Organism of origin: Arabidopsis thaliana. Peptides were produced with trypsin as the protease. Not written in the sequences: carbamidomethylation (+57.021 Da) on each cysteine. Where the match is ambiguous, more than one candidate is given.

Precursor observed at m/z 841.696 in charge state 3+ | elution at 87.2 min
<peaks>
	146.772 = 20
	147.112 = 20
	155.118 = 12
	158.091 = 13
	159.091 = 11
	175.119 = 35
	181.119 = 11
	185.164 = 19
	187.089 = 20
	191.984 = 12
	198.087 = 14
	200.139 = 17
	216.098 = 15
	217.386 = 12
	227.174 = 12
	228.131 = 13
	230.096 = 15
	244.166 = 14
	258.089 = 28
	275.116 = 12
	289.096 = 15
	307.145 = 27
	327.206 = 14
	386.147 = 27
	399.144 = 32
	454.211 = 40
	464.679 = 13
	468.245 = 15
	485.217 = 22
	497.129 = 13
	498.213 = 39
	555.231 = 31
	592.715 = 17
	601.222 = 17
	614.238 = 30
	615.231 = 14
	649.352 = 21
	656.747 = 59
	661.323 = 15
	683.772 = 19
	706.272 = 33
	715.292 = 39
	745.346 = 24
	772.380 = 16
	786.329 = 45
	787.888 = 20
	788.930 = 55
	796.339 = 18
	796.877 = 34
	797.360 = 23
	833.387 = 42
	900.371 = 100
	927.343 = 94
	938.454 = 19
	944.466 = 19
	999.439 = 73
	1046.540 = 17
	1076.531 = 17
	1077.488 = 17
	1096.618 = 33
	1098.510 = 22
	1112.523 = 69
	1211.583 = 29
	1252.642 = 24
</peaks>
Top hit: TCHVGPCDPCQVLVNATCFCK
Confidence: 99%
PTMs: only the fixed ones
Elemental formula: C103H163N31O33S5
Explained intensity: 53%
Bond coverage: 15 of 20
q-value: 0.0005
Marked peaks: 900.37: y7+; 927.34: b8+; 999.44: y8+; 1112.52: y9+; 656.75: b11++; 786.33: y6+; 454.21: y3+; 715.29: y5+; 498.21: b4+; 706.27: b12++; 399.14: b3+; 555.23: b5+; 614.24: y4+; 1211.58: y10+; 258.09: internal-PC; 307.15: y2+; 386.15: internal-PCQ; 485.22: internal-PCQV; 147.11: y1+; 592.72: b10++; 230.10: internal-PC-CO; 289.10: internal-CQ; 661.32: y11-H2O++